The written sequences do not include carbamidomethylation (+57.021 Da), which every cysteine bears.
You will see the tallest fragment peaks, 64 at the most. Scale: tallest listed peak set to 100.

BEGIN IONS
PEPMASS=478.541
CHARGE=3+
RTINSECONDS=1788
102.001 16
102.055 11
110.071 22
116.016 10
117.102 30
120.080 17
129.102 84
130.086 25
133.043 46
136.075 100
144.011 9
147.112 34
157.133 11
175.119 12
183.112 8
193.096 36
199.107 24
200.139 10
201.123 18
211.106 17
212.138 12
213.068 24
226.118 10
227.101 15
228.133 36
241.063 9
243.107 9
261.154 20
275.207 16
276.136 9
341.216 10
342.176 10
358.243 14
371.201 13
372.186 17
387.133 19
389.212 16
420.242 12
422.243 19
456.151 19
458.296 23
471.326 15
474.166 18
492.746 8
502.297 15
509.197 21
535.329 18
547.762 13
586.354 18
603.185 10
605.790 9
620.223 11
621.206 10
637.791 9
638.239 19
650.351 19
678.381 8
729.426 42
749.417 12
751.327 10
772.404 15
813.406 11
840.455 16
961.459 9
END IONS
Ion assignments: 136.075 (immonium Y), 129.102 (y1-H2O), 133.043 (a1), 147.112 (y1), 130.086 (y1-NH3), 650.351 (y5), 456.151 (b4-H2O), 422.243 (y3), 387.133 (b3), 474.166 (b4), 535.329 (y4), 586.354 (y5-CH4SO), 275.207 (y2), 471.326 (y4-CH4SO), 358.243 (y3-CH4SO), 749.417 (y6-CH4SO), 813.406 (y6), 102.055 (immonium E), 621.206 (b5), 603.185 (b5-H2O)
Call: CPESM[Oxidation]YDIM[Oxidation]KK
Confidence in the match: firm
Modifications: oxidation on M5 and oxidation on M9
Chemical formula: C59H96N14O21S3
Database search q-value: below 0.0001
Precursor neutral mass: 1432.601 Da
Order not fixed by the main ion series: C1-E3
Apparently also in the isolation window: VQNLIQNK/2 at m/z 478.78, with 228.133 (b2), 261.154 (y2), 342.176 (b3), 389.212 (y3), 502.297 (y4), 729.426 (y6)

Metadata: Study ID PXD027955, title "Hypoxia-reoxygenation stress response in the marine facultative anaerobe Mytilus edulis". Taxonomy: Mytilus edulis. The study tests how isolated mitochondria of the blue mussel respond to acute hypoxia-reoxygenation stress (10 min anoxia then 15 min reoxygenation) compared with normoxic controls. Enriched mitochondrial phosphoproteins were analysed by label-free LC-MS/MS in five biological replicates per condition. Recorded for this sample: material: digestive gland mitochondria; extract: phosphoprotein enrichment; treatment: normoxic control. Digestion: trypsin. Instrument | Q Exactive.